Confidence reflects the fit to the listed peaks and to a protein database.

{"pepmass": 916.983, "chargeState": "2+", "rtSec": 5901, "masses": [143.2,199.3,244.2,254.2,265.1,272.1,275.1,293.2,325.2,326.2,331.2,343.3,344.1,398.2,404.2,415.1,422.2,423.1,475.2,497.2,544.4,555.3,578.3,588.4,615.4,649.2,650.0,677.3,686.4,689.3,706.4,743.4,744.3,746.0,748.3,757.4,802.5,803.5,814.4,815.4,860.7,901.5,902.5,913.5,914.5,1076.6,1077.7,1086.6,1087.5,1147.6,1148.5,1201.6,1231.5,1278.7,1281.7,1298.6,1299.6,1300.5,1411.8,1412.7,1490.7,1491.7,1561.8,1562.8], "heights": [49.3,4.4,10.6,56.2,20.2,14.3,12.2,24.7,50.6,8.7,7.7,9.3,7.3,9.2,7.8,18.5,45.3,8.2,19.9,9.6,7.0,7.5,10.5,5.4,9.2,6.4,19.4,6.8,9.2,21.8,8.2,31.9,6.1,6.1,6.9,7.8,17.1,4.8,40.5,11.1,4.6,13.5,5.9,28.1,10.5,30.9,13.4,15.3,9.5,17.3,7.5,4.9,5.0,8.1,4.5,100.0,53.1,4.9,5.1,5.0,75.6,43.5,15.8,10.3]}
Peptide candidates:
1) [Carbamidomethyl]-ITAPDMAYVAGAANVAIK (confidence 60%)
2) other (confidence 40%)
Measured neutral mass: 1831.951 Da
Marked peaks:
331.2 → y3
544.4 → y5
615.4 → y6
686.4 → y7
743.4 → y8
814.4 → y9
913.5 → y10
1076.6 → y11
1147.6 → y12
1278.7 → y13
1490.7 → y15
746.0 → y15^2
1561.8 → y16
272.1 → b2
343.3 → b3
555.3 → b5
757.4 → b7
254.2 → b2-18
325.2 → b3-18
422.2 → b4-18
1201.6 → b12-17
143.2 → a1
244.2 → a2
423.1 → b4-18 isotope
744.3 → y8 isotope
815.4 → y9 isotope
914.5 → y10 isotope
1077.7 → y11 isotope
1148.5 → y12 isotope
1491.7 → y15 isotope
1562.8 → y16 isotope

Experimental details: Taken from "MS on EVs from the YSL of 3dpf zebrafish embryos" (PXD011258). Sampled organism(s): Danio rerio. Experimental condition: material: extracellular vesicles. Digestion: trypsin. Instrument and fragmentation method: LTQ Orbitrap, HCD. Fragment masses are of low resolution, good to about 0.5 m/z.